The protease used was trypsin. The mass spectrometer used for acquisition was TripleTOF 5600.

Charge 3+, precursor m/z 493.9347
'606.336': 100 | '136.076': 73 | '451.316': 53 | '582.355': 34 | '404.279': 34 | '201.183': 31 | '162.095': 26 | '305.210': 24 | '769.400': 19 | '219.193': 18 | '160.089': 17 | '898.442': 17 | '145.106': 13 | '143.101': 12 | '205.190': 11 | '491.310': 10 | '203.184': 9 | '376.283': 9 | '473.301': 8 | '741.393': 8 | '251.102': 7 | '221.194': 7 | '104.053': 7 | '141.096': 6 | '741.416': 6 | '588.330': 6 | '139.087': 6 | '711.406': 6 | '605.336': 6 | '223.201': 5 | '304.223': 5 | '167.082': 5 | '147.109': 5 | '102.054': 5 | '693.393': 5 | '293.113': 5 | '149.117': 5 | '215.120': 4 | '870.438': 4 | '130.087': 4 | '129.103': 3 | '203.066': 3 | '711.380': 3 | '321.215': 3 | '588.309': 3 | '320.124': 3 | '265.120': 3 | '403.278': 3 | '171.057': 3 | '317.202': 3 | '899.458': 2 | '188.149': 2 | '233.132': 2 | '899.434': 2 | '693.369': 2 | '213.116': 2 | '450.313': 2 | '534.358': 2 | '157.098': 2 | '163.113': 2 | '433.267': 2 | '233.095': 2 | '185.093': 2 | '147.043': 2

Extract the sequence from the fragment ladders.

With m/z 493.9347 and charge 3+, the precursor has a neutral mass of 1478.782 Da.

b series | from N-terminus | start H+ (1.007):
b1 404.279: +403.272 = V with the terminal +304.21
b2 491.310: +87.031 = S
b3 606.336: +115.026 = D
b4 769.400: +163.064 = Y
b5 898.442: +129.042 = E
The last b ion falls 563.34 short of MH+ minus water, which corresponds to possibly K(+304.21) + M

Result: [+304.2054]-VSDYE{563.34}, incomplete where a mass is shown.

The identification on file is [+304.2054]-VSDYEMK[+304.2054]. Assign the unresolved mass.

The gap of 563.34 is MK[+304.2054], calculated 563.341.
The peptide's calculated mass is 1478.790 Da.

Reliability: 99%
Peak assignments: imm(E) at 102.054, imm(M) at 104.053, imm(Y) at 136.076, int SD at 203.066, int YE at 293.113, cleaved tag at 305.210, a1 at 376.283, b1 at 404.279, y1 at 451.316, b2-H2O at 473.301, b2 at 491.310, y2 at 582.355, b3-H2O at 588.330, b3 at 606.336, y3-H2O at 693.393, b4 at 769.400, b5 at 898.442